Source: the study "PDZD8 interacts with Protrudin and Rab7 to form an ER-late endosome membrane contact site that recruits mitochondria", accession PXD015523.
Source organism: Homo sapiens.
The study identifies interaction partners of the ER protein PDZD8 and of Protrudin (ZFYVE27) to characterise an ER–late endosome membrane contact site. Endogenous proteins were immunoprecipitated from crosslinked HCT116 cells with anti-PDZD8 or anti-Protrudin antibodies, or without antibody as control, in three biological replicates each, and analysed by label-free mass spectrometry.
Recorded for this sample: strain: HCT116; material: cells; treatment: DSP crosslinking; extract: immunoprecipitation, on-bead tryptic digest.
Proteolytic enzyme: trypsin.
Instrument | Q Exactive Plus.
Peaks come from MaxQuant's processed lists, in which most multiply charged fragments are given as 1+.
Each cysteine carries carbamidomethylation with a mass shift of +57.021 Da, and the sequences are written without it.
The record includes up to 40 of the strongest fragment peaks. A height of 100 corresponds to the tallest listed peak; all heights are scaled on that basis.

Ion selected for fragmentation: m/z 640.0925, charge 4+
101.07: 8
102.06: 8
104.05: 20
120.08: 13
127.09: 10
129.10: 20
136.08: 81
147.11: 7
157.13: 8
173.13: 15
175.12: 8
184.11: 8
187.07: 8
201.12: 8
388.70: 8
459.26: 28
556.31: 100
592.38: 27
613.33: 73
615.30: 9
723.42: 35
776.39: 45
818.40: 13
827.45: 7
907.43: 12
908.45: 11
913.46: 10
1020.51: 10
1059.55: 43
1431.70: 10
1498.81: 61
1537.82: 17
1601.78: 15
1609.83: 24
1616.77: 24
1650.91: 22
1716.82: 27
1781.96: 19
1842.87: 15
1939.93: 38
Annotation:
| m/z | ion |
|---|---|
| 101.07 | immonium Q |
| 102.06 | a1 |
| 104.05 | immonium M |
| 120.08 | immonium F |
| 129.10 | y1-18 |
| 136.08 | immonium Y |
| 147.11 | y1 |
| 388.70 | y8^2 |
| 459.26 | y5 |
| 556.31 | y6 |
| 592.38 | internal-PPKGVL |
| 613.33 | y7 |
| 776.39 | y8 |
| 818.40 | b7 |
| 907.43 | y9 |
| 1020.51 | y10 |
| 1059.55 | b9 |
| 1498.81 | y15 |
| 1537.82 | b14 |
| 1609.83 | y16-17 |
| 1650.91 | b15 |
| 1781.96 | b16 |
Assignment: EKFENLGIQPPKGVLMYGPPGTGK
Match confidence: very likely
PTMs: none; Precursor error: -0.1 ppm; Explained intensity: 71%; Bond coverage: 9 of 23; Measured neutral mass: 2556.341 Da; Residues whose order the peaks leave open: E1-G7, I8-Q9, P10-V14, P20-G23